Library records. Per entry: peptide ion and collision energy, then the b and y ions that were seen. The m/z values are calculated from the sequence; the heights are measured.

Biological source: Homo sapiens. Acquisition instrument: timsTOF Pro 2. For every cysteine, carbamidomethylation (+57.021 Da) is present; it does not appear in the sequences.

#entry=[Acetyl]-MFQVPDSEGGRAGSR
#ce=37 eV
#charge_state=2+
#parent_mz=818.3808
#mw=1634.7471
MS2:
548.254:100 [b4]
321.127:98 [b2]
449.185:95 [b3]
1088.508:67 [y11]
1187.576:62 [y12]
876.428:16 [y9]
991.455:16 [y10]
1461.643:16 [b14]

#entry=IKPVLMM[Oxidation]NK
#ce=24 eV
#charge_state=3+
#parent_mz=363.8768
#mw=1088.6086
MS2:
326.661:100 [y5 2+]
848.437:91 [y7]
424.722:89 [y7 2+]
408.191:88 [y3]
652.316:87 [y5]
438.307:85 [b4]
261.156:81 [y2]
488.770:75 [y8 2+]
539.232:68 [y4]
376.196:49 [y6 2+]
751.384:32 [y6]

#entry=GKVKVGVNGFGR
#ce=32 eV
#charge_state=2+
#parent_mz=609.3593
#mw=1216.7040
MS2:
706.363:100 [y7]
805.432:95 [y8]
285.192:48 [b3]
649.342:31 [y6]
413.287:30 [b4]
933.526:26 [y9]
436.230:25 [y4]
550.273:25 [y5]
1032.595:22 [y10]
569.377:20 [b6]
668.445:19 [b7]
379.209:16 [y3]
512.355:15 [b5]
1043.600:5 [b11]
782.488:5 [b8]

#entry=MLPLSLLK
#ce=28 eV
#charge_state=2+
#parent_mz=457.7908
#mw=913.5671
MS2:
670.450:100 [y6]
573.397:33 [y5]
460.313:24 [y4]
260.197:18 [y2]
373.281:15 [y3]
342.185:13 [b3]
655.385:10 [b6]
542.301:10 [b5]
783.534:8 [y7]
245.132:7 [b2]

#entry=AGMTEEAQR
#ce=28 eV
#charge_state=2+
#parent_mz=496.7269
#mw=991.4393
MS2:
733.348:100 [y6]
632.300:54 [y5]
503.257:29 [y4]
921.409:27 [y8]
818.335:23 [b8]
490.197:13 [b5]
361.154:13 [b4]
374.215:11 [y3]
619.239:10 [b6]
303.178:10 [y2]
690.276:9 [b7]
864.388:5 [y7]